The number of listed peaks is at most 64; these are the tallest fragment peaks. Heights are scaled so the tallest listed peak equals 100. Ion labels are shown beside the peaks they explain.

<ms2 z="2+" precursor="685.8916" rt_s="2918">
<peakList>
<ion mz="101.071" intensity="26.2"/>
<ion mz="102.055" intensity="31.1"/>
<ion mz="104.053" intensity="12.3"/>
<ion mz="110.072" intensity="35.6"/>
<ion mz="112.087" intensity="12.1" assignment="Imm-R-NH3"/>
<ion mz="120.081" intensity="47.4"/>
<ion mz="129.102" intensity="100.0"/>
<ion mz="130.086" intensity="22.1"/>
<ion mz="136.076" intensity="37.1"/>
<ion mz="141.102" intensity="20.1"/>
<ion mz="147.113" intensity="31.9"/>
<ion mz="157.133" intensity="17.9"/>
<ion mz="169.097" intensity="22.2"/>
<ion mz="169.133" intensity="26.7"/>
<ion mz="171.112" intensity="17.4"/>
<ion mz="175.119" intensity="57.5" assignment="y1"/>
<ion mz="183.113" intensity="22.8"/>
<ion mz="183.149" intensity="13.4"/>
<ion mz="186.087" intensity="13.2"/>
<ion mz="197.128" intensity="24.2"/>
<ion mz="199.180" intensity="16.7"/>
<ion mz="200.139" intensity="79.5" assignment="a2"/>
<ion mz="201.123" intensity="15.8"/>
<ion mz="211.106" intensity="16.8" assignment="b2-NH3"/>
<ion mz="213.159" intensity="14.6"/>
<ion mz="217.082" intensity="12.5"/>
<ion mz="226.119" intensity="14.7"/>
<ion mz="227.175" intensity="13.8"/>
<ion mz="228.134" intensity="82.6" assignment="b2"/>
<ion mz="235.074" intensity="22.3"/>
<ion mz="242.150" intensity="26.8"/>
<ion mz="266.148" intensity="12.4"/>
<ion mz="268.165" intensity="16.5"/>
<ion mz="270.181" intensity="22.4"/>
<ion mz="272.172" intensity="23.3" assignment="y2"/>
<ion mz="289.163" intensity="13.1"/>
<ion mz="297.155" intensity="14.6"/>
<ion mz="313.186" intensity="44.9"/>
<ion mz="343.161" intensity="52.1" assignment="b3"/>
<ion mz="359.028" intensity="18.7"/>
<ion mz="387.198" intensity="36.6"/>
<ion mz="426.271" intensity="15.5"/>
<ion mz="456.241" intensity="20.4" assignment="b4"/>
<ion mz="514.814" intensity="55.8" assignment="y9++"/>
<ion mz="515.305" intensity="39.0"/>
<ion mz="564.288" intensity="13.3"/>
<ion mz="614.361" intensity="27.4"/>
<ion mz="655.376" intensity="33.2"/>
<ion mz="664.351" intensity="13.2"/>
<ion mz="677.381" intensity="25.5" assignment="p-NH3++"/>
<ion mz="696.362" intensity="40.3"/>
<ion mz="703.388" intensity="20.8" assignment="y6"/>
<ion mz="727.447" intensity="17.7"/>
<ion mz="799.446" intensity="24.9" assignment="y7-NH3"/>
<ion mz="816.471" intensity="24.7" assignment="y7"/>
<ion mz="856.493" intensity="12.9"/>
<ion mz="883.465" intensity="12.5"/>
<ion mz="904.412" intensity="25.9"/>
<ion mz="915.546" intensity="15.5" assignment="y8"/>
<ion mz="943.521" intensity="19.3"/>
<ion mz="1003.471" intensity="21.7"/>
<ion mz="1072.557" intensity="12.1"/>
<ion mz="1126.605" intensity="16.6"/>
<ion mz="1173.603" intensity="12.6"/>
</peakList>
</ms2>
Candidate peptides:
  NLDLVLSSTRPR (confidence 0.99)
Modified residues: none | Chemical formula: C58H103N19O19 | Precursor mass error: +0.6 ppm | Matched intensity: 30% | Bond coverage: 7 of 11 | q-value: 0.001 | Source protein: Intermembrane lipid transfer protein Vps13 (Vps13, A1Z713) | Species: Drosophila melanogaster

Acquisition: Species: Drosophila melanogaster. Protease used: trypsin. Fragmentation by HCD; spectra measured on Q Exactive.